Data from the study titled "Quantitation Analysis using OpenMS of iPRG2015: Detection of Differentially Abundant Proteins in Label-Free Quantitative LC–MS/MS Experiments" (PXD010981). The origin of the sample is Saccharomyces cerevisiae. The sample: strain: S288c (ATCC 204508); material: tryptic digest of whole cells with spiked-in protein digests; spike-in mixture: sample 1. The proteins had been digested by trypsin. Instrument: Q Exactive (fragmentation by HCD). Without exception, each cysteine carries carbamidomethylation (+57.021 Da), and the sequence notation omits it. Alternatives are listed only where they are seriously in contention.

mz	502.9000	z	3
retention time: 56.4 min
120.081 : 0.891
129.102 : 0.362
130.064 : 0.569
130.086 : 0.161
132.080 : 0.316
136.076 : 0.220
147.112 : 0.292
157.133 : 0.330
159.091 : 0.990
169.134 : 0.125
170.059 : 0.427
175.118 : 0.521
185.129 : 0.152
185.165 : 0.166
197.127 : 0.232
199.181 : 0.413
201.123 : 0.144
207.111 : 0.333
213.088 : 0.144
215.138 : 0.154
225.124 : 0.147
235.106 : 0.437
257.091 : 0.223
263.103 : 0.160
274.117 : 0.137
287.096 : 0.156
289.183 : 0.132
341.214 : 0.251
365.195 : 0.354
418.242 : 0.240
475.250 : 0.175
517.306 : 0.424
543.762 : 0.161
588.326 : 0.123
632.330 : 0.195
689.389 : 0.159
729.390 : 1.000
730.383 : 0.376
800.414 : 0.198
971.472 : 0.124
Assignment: WSFDGNAPDVKDR (prob. 0.90)
Intensity explained: 53%
Backbone bonds with an ion: 9 of 12
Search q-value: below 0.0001
Source protein: Squalene synthase ERG9 (ERG9, P29704)
Location: 108-120
Measured neutral mass: 1505.678 Da
Explained peaks:
120.081 : 0.891 = F immonium
129.102 : 0.362 = unknown
130.064 : 0.569 = unknown
130.086 : 0.161 = unknown
132.080 : 0.316 = unknown
136.076 : 0.220 = unknown
147.112 : 0.292 = unknown
157.133 : 0.330 = unknown
159.091 : 0.990 = W immonium
169.134 : 0.125 = unknown
170.059 : 0.427 = unknown
175.118 : 0.521 = y1
185.129 : 0.152 = unknown
185.165 : 0.166 = unknown
197.127 : 0.232 = unknown
199.181 : 0.413 = unknown
201.123 : 0.144 = unknown
207.111 : 0.333 = internal SF-CO
213.088 : 0.144 = internal PD
215.138 : 0.154 = unknown
225.124 : 0.147 = unknown
235.106 : 0.437 = internal SF
257.091 : 0.223 = unknown
263.103 : 0.160 = internal FD
274.117 : 0.137 = b2
287.096 : 0.156 = internal DGN
289.183 : 0.132 = unknown
341.214 : 0.251 = unknown
365.195 : 0.354 = y6 2+
418.242 : 0.240 = y3
475.250 : 0.175 = unknown
517.306 : 0.424 = y4
543.762 : 0.161 = y10 2+
588.326 : 0.123 = unknown
632.330 : 0.195 = y5
689.389 : 0.159 = unknown
729.390 : 1.000 = y6
730.383 : 0.376 = unknown
800.414 : 0.198 = y7
971.472 : 0.124 = y9